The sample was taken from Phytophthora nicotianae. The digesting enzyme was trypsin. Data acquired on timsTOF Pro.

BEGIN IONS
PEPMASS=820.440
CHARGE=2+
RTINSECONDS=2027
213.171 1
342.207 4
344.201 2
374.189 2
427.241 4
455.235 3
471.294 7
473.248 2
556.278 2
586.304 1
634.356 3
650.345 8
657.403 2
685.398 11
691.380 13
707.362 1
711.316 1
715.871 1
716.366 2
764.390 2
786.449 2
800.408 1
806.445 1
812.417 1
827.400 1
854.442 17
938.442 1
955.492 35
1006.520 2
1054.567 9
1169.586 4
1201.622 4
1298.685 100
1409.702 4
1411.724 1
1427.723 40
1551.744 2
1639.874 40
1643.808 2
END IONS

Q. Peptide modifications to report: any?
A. Nope.

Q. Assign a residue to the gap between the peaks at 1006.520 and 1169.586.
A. The observed gap, 163.066, agrees with the residue mass of tyrosine (Y), 163.063.

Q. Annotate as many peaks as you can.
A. 471.29 y4+ | 634.36 y5+ | 691.38 y6+ | 854.44 y7+ | 955.49 y8+ | 1054.57 y9+ | 1201.62 y10+ | 1298.69 y11+ | 1427.72 y12+ | 342.21 b3+ | 685.40 b6+ | 786.45 b7+ | 1006.52 b9+ | 1169.59 b10+ | 1409.70 y12-H2O+ | 657.40 a6+ | 1639.87 precursor+ | 344.20 internal PFV

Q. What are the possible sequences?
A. LVEPFVTYGYPNLK (0.99)

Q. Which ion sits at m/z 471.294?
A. m/z 471.294 is y4+: the last 4 residues (PNLK), charge 1+.

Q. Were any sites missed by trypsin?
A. No missed sites.

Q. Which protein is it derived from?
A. 60S ribosomal protein L7 (L916_17206, W2I8D6), residues 187 to 200; the same sequence is also encoded elsewhere (other genes: 5).